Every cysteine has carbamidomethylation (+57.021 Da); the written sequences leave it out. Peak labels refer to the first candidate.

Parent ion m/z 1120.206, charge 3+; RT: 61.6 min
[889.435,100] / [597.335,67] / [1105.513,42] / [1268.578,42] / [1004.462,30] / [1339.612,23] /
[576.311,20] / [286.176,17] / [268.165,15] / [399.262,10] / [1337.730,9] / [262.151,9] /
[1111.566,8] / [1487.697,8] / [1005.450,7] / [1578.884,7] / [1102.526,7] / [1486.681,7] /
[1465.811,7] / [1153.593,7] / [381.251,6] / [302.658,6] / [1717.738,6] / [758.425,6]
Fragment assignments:
262.151 → y2 +SR
576.311 → y5 +QSV
889.435 → y8 +PTD
1004.462 → y9 +D
1105.513 → y10 +T
1268.578 → y11 +Y
1339.612 → y12 +A
1486.681 → y13 +F
286.176 → b3 +LAT
399.262 → b4 +L
268.165 → b3-H2O
381.251 → b4-H2O
1487.697 → y13 iso1
Sequence: LATLPGETFAGLTVEAADDFAYTDPTDQSVSR
Probability correct: 0.90
Molecular formula: C147H224N36O54
Theoretical neutral mass: 3357.5889 Da
Matched intensity: 71%
Backbone bonds with an ion: 10 of 31
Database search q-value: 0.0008
Observed mass: 3357.596 Da
Order taken from the database: L1-T3, P5-D19, P25-D27, Q28-V30, S31-R32

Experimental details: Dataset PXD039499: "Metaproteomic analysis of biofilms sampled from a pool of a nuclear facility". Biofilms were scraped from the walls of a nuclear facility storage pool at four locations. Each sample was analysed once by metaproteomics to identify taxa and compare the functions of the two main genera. The digesting enzyme was trypsin. The instrument was Q Exactive HF.